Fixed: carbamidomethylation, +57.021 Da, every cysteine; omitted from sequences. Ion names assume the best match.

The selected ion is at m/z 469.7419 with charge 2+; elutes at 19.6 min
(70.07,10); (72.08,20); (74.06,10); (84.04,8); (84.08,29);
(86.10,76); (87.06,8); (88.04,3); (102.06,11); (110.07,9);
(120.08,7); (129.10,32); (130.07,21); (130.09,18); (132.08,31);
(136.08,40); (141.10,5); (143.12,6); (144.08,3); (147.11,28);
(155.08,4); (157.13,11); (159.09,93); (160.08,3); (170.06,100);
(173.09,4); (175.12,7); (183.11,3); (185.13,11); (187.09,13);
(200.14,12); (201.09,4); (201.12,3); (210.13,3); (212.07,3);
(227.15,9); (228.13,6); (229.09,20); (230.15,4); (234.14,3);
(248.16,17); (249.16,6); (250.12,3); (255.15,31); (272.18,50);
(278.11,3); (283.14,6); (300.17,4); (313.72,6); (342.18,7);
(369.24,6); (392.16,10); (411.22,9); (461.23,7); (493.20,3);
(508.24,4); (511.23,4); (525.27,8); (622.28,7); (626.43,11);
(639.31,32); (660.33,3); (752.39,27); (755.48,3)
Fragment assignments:
- imm. T, 74.06
- imm. K-NH3, 84.08
- imm. L/I, 86.10
- imm. N, 87.06
- y1-H2O, 129.10
- y1-NH3, 130.09
- imm. Y, 136.08
- y1, 147.11
- imm. W, 159.09
- internal-IN, 228.13
- internal-NN, 229.09
- y2-H2O, 230.15
- y2, 248.16
- internal-NY-CO, 250.12
- a2, 272.18
- internal-NY, 278.11
- b2, 300.17
- internal-INN, 342.18
- internal-NNY, 392.16
- y3, 411.22
- precursor-NH3^2+, 461.23
- internal-NNYT, 493.20
- y4-NH3, 508.24
- b4-NH3, 511.23
- y4, 525.27
- y5-NH3, 622.28
- y5, 639.31
- y6, 752.39
Best match: WINNYTK, probability 0.99
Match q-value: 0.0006 | Protein: Small GTP-binding protein (Cthe_0042, A3DBF4) | Neutral mass: 937.469 Da

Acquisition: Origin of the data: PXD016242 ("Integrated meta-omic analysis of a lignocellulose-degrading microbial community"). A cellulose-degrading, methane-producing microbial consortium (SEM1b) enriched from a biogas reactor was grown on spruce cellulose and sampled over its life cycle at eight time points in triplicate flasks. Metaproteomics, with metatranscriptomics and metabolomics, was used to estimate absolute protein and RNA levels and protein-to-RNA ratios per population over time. The proteins had been digested by trypsin. Data were collected with HCD fragmentation on Q Exactive.